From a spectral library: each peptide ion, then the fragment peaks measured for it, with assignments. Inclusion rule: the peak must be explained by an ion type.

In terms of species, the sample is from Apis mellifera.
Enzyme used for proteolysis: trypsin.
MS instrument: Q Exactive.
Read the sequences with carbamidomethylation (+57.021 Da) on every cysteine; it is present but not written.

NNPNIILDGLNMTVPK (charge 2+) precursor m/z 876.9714
mz: 129.10, int: 418, assignment: y1-H2O+
mz: 147.11, int: 265, assignment: y1+
mz: 212.07, int: 200, assignment: b2-NH3+
mz: 226.15, int: 96, assignment: y2-H2O+
mz: 229.09, int: 351, assignment: b2+
mz: 244.17, int: 999, assignment: y2+
mz: 325.19, int: 948, assignment: int PNI
mz: 326.15, int: 93, assignment: b3+
mz: 343.23, int: 114, assignment: y3+
mz: 423.16, int: 297, assignment: b4-NH3+
mz: 438.27, int: 247, assignment: int PNII
mz: 440.19, int: 92, assignment: b4+
mz: 536.25, int: 111, assignment: b5-NH3+
mz: 553.28, int: 148, assignment: b5+
mz: 859.47, int: 389, assignment: y8+
mz: 974.49, int: 408, assignment: y9+
mz: 1087.58, int: 801, assignment: y10+
mz: 1200.65, int: 959, assignment: y11+
mz: 1313.75, int: 110, assignment: y12+
Certainty: 99%

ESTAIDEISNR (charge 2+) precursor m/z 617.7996
mz: 175.12, int: 299, assignment: y1+
mz: 199.07, int: 73, assignment: b2-H2O+
mz: 300.12, int: 209, assignment: b3-H2O+
mz: 358.16, int: 73, assignment: int IDE
mz: 371.15, int: 147, assignment: b4-H2O+
mz: 376.20, int: 223, assignment: y3+
mz: 472.25, int: 56, assignment: y4-NH3+
mz: 489.28, int: 231, assignment: y4+
mz: 600.32, int: 120, assignment: y5-H2O+
mz: 601.29, int: 69, assignment: y5-NH3+
mz: 716.32, int: 69, assignment: y6-NH3+
mz: 733.35, int: 999, assignment: y6+
mz: 846.43, int: 549, assignment: y7+
mz: 917.47, int: 311, assignment: y8+
mz: 1001.50, int: 169, assignment: y9-NH3+
mz: 1018.50, int: 153, assignment: y9+
Certainty: 99%

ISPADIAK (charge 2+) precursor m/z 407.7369
mz: 129.10, int: 589, assignment: y1-H2O+
mz: 130.09, int: 310, assignment: y1-NH3+
mz: 147.11, int: 547, assignment: y1+
mz: 173.13, int: 376, assignment: a2+
mz: 183.11, int: 81, assignment: b2-H2O+
mz: 200.14, int: 115, assignment: y2-H2O+
mz: 201.12, int: 205, assignment: b2+
mz: 218.15, int: 167, assignment: y2+
mz: 284.12, int: 687, assignment: int PAD
mz: 300.15, int: 111, assignment: int ADI
mz: 331.23, int: 125, assignment: y3+
mz: 369.21, int: 237, assignment: b4+
mz: 371.15, int: 131, assignment: int SPAD
mz: 397.21, int: 470, assignment: int PADI
mz: 446.26, int: 164, assignment: y4+
mz: 468.24, int: 140, assignment: int PADIA
mz: 517.30, int: 315, assignment: y5+
mz: 614.35, int: 999, assignment: y6+
Certainty: 99%